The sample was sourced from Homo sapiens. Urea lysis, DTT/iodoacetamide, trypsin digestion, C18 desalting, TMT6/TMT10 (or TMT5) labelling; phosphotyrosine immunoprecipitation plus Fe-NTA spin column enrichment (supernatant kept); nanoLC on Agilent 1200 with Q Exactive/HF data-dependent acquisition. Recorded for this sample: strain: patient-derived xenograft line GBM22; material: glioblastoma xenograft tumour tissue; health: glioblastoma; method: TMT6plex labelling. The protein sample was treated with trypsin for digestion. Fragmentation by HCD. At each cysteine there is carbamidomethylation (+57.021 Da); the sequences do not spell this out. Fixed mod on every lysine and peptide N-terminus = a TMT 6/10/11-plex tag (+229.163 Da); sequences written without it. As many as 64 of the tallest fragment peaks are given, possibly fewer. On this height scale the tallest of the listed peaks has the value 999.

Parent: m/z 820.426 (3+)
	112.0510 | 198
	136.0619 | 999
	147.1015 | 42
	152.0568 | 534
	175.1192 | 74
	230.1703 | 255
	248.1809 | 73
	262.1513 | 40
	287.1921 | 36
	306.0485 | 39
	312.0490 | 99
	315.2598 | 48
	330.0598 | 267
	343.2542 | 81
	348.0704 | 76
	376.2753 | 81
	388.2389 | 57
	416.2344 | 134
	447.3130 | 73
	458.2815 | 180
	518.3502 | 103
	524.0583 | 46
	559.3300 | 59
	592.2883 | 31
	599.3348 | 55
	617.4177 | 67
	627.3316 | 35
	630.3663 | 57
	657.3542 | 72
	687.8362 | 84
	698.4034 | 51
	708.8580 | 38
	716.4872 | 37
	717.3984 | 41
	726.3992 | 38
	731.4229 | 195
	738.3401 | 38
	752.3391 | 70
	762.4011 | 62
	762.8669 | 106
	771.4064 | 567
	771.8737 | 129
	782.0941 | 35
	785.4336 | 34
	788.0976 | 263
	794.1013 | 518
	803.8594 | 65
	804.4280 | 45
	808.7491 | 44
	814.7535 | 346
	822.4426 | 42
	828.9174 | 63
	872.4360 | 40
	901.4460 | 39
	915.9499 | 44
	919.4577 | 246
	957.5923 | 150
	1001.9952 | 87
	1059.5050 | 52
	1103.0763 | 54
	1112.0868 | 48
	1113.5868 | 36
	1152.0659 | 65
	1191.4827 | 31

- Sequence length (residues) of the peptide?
  Its length is 19 residues.

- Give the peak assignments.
  y1+ +K 376.2753
y2+ +A 447.3130
y3+ +A 518.3502
y4+ +V 617.4177
y5+ +V 716.4872
y8+ +PGS 957.5923
y12++ 771.4064
b1+ +L 343.2542
b2+ +D 458.2815
b3+ +T 559.3300
b4+ +A 630.3663
b5+ +S 717.3984
b6+ +S 804.4280
y12-H2O++ 762.4011
b7-NH3+ 901.4460
a1+ 315.2598
precursor-NH3+++ 814.7535
tag ion 230.1703

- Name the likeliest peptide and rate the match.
  LDTASSNGY[Phospho]QRPGSVVAAK (probable)

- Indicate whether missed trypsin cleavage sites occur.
  None were missed.

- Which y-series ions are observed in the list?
  y1, y2, y3, y4, y5, y8 and y12.

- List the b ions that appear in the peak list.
  b1, b2, b3, b4, b5 and b6.